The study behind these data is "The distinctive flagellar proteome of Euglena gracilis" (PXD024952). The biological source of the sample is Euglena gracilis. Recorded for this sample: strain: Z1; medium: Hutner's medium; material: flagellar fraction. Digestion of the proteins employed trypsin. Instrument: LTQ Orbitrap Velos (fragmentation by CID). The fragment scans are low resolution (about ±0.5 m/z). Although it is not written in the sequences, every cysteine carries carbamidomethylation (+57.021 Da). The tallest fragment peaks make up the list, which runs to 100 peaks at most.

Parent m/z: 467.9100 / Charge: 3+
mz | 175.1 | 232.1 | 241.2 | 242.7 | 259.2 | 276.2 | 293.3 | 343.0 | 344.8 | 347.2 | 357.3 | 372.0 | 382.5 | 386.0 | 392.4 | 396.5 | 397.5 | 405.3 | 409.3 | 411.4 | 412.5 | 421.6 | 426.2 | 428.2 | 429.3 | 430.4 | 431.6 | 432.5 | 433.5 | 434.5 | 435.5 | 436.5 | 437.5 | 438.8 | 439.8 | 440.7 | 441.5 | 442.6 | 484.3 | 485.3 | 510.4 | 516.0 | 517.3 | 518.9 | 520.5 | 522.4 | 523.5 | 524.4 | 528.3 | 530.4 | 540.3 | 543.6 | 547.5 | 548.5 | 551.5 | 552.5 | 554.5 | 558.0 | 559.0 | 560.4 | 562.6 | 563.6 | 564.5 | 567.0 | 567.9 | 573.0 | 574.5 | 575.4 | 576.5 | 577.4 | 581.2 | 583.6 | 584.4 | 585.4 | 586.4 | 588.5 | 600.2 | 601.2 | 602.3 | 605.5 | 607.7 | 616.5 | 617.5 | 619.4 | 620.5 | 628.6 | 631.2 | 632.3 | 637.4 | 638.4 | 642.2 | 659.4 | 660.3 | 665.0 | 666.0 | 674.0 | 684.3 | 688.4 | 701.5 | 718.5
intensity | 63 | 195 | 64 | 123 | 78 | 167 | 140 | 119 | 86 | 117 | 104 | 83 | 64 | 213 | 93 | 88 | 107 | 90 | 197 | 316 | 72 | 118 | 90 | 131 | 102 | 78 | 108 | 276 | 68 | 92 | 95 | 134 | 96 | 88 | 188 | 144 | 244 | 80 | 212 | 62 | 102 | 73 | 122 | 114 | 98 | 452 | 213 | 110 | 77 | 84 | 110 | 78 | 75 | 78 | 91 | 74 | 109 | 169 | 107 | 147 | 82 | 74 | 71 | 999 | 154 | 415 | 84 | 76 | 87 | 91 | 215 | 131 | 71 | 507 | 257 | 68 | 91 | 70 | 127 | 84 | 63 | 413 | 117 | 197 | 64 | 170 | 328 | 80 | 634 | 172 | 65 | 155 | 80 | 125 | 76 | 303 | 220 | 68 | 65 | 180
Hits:
1. KETPYVVTHDGR, 99%
Chemical formula: C61H96N18O20 | Theoretical neutral mass: 1400.7048 Da | Backbone bonds with an ion: 9 of 11 | From protein: 40S ribosomal protein S4 (A0A7L5NVH6)
Fragment matches: [(175.1, "y1 +R"), (347.2, "y3 +DG"), (484.3, "y4 +H"), (585.4, "y5 +T"), (684.3, "y6 +V"), (343.0, "y6^2"), (392.4, "y7^2 +V"), (522.4, "y9^2 +PY"), (573.0, "y10^2 +T"), (637.4, "y11^2 +E"), (619.4, "b5"), (718.5, "b6 +V"), (409.3, "b7^2 +V"), (528.3, "b9^2 +TH"), (241.2, "b2-17"), (602.3, "b5-17"), (701.5, "b6-17"), (485.3, "y4+i"), (586.4, "y5+i"), (620.5, "b5+i")]